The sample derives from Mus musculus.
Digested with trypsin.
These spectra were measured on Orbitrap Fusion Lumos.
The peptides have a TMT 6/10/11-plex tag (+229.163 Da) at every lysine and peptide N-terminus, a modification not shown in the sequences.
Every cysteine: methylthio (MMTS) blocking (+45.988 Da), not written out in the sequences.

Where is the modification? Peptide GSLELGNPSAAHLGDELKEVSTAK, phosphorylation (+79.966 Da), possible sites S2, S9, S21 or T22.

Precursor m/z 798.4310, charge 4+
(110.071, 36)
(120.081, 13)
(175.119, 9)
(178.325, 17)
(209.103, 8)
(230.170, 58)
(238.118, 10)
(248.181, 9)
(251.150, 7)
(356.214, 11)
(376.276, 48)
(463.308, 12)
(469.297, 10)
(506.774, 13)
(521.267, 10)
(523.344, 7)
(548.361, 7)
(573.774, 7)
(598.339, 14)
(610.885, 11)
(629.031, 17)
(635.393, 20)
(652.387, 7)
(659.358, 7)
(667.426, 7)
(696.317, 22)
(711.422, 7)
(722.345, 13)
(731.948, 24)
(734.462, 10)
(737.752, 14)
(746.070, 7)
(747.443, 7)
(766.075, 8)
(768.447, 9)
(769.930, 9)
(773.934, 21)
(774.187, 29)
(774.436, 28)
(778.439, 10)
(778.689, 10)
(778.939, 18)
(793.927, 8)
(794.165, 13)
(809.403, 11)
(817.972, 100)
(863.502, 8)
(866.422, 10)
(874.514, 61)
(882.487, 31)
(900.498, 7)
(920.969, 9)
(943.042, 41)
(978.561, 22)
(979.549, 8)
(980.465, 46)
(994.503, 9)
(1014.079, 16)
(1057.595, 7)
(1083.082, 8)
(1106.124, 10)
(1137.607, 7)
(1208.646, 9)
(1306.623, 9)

The modification sits at S2, so the peptide is GS[Phospho]LELGNPSAAHLGDELKEVSTAK. ion(s): b4 at 696.317, y17(3+) at 737.752 and b7 at 980.465 | fits: S2 | does not fit: S9. A fit to y11(2+) at 817.972, y12(2+) at 874.514 and b7 at 980.465 is obtained with S2 and not with S21. The fragment evidence, y11(2+) at 817.972, y12(2+) at 874.514 and b7 at 980.465, agrees with S2 but not with T22.

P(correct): 0.99
Matched peaks:
m/z 817.972: y11(2+)
m/z 874.514: y12(2+)
m/z 230.170: intact tag
m/z 376.276: y1
m/z 980.465: b7
m/z 943.042: y13(2+)
m/z 110.071: immonium H
m/z 882.487: b7-H3PO4
m/z 774.187: precursor-H3PO4(4+) M+1
m/z 774.436: precursor-H3PO4(4+) M+2
m/z 731.948: y9(2+)
m/z 696.317: b4
m/z 978.561: y14(2+)
m/z 773.934: precursor-H3PO4(4+)
m/z 635.393: y4
m/z 629.031: y13(3+)
m/z 1014.079: y15(2+)
m/z 737.752: y17(3+)
m/z 598.339: b4-H3PO4
m/z 722.345: b12(2+)
m/z 794.165: precursor-NH3(4+)
m/z 356.214: b2-H3PO4
m/z 809.403: b5
m/z 610.885: y7(2+)
m/z 734.462: y5
m/z 866.422: b6
m/z 1106.124: y17(2+)
m/z 469.297: b3-H3PO4
m/z 1306.623: b11
m/z 1208.646: b11-H3PO4
m/z 768.447: b6-H3PO4
m/z 209.103: internal-AH
m/z 979.549: b8-H3PO4
m/z 793.927: precursor-H2O(4+)
m/z 863.502: y6
m/z 548.361: y3
m/z 667.426: y8(2+)
m/z 251.150: internal-HL
m/z 711.422: b5-H3PO4
m/z 1057.595: y16(2+)
m/z 1137.607: b10-H3PO4